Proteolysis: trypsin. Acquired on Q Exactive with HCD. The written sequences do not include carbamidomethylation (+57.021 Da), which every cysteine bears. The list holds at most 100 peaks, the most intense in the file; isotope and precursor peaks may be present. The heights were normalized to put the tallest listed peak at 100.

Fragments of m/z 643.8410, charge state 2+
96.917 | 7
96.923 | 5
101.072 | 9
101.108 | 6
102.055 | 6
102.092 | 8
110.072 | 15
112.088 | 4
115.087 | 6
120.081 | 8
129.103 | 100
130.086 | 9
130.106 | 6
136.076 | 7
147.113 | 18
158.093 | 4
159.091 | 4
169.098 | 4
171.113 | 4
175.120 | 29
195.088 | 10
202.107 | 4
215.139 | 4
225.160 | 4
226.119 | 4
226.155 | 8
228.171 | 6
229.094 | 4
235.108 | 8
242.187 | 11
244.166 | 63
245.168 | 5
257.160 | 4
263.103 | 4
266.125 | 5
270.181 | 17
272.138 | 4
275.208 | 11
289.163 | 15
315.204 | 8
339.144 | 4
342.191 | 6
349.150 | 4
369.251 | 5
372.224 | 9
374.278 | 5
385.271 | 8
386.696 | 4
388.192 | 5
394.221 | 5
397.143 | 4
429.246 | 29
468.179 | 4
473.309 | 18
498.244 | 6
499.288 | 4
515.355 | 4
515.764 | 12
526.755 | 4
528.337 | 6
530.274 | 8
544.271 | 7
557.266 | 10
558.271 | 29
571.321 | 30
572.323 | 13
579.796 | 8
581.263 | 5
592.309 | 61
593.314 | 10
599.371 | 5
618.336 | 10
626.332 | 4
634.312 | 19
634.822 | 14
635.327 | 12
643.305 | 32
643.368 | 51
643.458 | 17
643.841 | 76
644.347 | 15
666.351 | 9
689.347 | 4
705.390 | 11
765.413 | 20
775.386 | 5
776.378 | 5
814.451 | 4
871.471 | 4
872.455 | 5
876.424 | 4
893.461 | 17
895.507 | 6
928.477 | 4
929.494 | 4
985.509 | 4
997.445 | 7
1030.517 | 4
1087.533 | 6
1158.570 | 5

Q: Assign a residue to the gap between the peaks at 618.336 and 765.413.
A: The gap amounts to 147.077; the matching residue is phenylalanine (F) at residue mass 147.068.

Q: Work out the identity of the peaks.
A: y1 +R = 175.120, y5 = 618.336, y6 +F = 765.413, y7 +Q = 893.461, y8 +H = 1030.517, y8++ = 515.764, y9 +G = 1087.533, y9++ = 544.271, y10 +A = 1158.570, y10++ = 579.796, b3 +KAG = 257.160, b4 +H = 394.221, y1-NH3 = 158.093, y7-NH3 = 876.424, a1 = 101.108, precursor++ = 643.841, imm. Q = 101.072, imm. H = 110.072, imm. R-NH3 = 112.088, imm. F = 120.081, imm. W = 159.091, precursor++ 13C = 644.347

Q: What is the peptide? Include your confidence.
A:
* KAGHQFGVTWR | very strong, 99%

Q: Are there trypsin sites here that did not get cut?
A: Missed cleavages: 1; C-terminal to K1.

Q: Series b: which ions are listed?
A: b3 and b4.

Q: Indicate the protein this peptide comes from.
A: Small ribosomal subunit protein mS39 (PTCD3, Q96EY7), residues 229 to 239.